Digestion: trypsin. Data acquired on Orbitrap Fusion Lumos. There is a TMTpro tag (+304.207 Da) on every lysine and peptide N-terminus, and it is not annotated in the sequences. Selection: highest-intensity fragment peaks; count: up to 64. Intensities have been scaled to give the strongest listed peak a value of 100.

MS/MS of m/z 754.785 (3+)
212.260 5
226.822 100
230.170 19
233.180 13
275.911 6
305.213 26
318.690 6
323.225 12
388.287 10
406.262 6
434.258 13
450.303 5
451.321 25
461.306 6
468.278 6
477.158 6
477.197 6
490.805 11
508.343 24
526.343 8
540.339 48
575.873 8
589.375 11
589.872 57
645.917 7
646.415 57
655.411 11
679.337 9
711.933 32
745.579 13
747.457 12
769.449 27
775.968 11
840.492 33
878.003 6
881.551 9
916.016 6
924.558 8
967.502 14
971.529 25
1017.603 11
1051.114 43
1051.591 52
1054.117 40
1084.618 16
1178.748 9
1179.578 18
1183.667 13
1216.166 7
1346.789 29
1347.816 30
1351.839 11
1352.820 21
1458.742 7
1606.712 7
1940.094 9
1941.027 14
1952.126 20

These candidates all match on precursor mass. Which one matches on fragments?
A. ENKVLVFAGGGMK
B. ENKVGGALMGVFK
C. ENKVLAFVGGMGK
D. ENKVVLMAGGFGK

(D)
Ion matches (b and y): 7 for A, 5 for B, 7 for C and 18 for D.

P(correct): 99%
Identified fragments: 451.321 y1; 508.343 y2; 655.411 y3; 769.449 y5; 840.492 y6; 971.529 y7; 1084.618 y8; 1183.667 y9; 434.258 b1; 490.805 b3^2+; 540.339 b4^2+; 1178.748 b5; 589.872 b5^2+; 646.415 b6^2+; 711.933 b7^2+; 747.457 b8^2+; 775.968 b9^2+; 878.003 b11^2+; 406.262 a1; 305.213 intact tag